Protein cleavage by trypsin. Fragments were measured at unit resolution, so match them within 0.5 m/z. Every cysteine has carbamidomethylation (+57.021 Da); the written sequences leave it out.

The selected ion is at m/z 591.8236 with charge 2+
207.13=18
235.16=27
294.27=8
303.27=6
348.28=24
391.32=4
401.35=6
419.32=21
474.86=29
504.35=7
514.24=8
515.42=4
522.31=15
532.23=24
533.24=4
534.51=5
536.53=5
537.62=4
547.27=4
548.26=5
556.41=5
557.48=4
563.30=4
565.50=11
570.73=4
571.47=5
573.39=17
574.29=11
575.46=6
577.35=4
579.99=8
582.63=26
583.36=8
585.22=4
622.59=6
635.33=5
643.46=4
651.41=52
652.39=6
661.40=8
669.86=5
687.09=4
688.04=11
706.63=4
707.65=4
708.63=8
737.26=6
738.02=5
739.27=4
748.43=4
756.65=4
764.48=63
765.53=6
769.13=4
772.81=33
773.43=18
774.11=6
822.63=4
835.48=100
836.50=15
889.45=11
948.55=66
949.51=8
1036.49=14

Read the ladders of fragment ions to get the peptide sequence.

Given a precursor m/z of 591.8236 and a charge of 2+, the neutral mass equals 1181.633 Da.

y ladder, read from the C-terminal end, beginning with water plus a proton (19.018):
y2 294.27: +275.25 = a gap that fits C(+57.02) + D, or F + K/Q, or K/Q + M(+15.99) (order open)
y4 522.31: +228.04 = a gap that fits D + L/I, or E + V, or M + P, or N + N (order open)
y5 651.41: +129.10 = E
y6 764.48: +113.07 = L/I
y7 835.48: +71.00 = A
y8 948.55: +113.07 = L/I
Mass difference, last y ion to MH+: 234.09 = a gap that fits A + Y, or F + S, or H + P, or M(+15.99) + S (order open)

In the b series, reading runs from the N-terminus and begins at a proton (1.007):
b2 235.16: +234.15 = a gap that fits A + Y, or F + S, or H + P, or M(+15.99) + S (order open)
b3 348.28: +113.12 = L/I
b4 419.32: +71.04 = A
b5 532.23: +112.91 = L/I
b6 661.40: +129.17 = E
b8 889.45: +228.05 = a gap that fits D + L/I, or E + V, or M + P, or N + N (order open)
b9 1036.49: +147.04 = F
The gap from the last b ion to the whole peptide (MH+, less water) is 128.14, which corresponds to K/Q

So far the sequence reads <gap 234.15>LALE<gap 228.05>F(K/Q), with masses in place of the unread parts. L stands for leucine or isoleucine, which have the same mass.

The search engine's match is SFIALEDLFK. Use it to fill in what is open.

234.15: SF, 234.100 by calculation
228.05: DL, 228.111 by calculation
The whole peptide comes to 1181.633 Da, against 1181.633 measured.

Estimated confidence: 99%
Assigned peaks: 835.48 is y7, 948.55 is y8, 764.48 is y6, 651.41 is y5, 474.86 is y8^2, 235.16 is b2, 582.63 is parent-H2O^2, 348.28 is b3, 532.23 is b5, 419.32 is b4, 207.13 is a2, 522.31 is y4, 836.50 is y7+i, 1036.49 is b9, 889.45 is b8, 514.24 is b5-H2O, 294.27 is y2, 661.40 is b6, 949.51 is y8+i, 652.39 is y5+i, 401.35 is b4-H2O, 765.53 is y6+i, 748.43 is a7, 391.32 is a4, 533.24 is b5+i, 643.46 is b6-H2O